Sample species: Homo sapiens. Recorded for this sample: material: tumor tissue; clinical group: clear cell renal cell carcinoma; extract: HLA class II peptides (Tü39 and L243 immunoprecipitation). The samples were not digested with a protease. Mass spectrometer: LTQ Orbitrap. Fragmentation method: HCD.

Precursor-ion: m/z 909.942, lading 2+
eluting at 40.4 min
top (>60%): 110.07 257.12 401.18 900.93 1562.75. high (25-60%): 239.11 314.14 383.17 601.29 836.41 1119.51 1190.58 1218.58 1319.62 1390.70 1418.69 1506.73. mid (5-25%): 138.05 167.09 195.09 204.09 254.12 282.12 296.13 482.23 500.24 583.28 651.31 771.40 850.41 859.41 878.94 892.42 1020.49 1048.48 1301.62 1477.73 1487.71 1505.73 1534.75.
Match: GTGENYRGNVAVTVSGHT (high)
Matched intensity: 88% | Backbone bonds with an ion: 8 of 17 | Species: Homo sapiens | Measured neutral mass: 1817.869 Da | Order not fixed by the main ion series: G1-V10
Fragment annotation: imm H = 110.07; int. GH-CO = 167.09; int. GH = 195.09; y2-H2O = 239.11; y2 = 257.12; int. SGH = 282.12; y3-H2O = 296.13; y3 = 314.14; y4-H2O = 383.17; y4 = 401.18; y5-H2O = 482.23; y5 = 500.24; y6-H2O = 583.28; y6 = 601.29; b13-H2O^2 = 651.31; y8 = 771.40; b17^2 = 850.41; precursor-H2O^2 = 900.93; b10 = 1048.48; b11 = 1119.51; a12 = 1190.58; b12 = 1218.58; b13-H2O = 1301.62; b13 = 1319.62; a14 = 1390.70; b14 = 1418.69; a15 = 1477.73; b15-H2O = 1487.71; b15 = 1505.73; b15 iso1 = 1506.73; a16 = 1534.75; b16 = 1562.75